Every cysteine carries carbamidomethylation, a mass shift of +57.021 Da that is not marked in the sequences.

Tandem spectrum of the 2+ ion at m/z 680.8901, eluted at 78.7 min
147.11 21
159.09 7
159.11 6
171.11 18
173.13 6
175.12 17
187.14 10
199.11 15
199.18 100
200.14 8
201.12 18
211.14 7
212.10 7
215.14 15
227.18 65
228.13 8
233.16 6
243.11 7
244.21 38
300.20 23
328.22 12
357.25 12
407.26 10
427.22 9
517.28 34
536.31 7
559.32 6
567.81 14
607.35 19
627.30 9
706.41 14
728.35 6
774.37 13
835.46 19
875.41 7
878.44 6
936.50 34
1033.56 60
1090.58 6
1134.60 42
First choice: IITPTEVAEFIK
Conf.: firm, 99%
PTMs: none | Formula: C64H105N13O19 | Bonds covered: 9 of 11 | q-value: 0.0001 | Protein match: Leucine-rich repeat containing protein (EHI_068190, C4LU12) | Location: 325-336 | Species: Entamoeba histolytica | Order not shown by the fragments: F10-I11
Labelled peaks:
ion	m/z
y1	147.11
int(VA)	171.11
int(IT-CO)	187.14
int(TP)	199.11
a2	199.18
int(IT)	215.14
b2	227.18
b3	328.22
y3	407.26
int(PTEV)	427.22
y9^2+	517.28
y4	536.31
y10^2+	567.81
y5	607.35
int(PTEVAE)	627.30
y6	706.41
y7	835.46
y8	936.50
y9	1033.56
y10	1134.60

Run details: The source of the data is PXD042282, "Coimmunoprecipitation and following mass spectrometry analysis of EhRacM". Species sampled: Entamoeba histolytica HM-1:IMSS. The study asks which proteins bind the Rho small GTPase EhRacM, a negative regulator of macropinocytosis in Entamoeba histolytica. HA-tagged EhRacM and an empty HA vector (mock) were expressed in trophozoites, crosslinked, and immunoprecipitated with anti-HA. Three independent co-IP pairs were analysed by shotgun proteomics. Experimental condition: strain: HM-1:IMSS; material: trophozoites; genotype: empty vector (pEhEx-HA mock); treatment: DSP crosslinking; medium: BIS medium; extract: anti-HA co-immunoprecipitation eluate. Digestion enzyme: trypsin. Instrument | Orbitrap Fusion Lumos.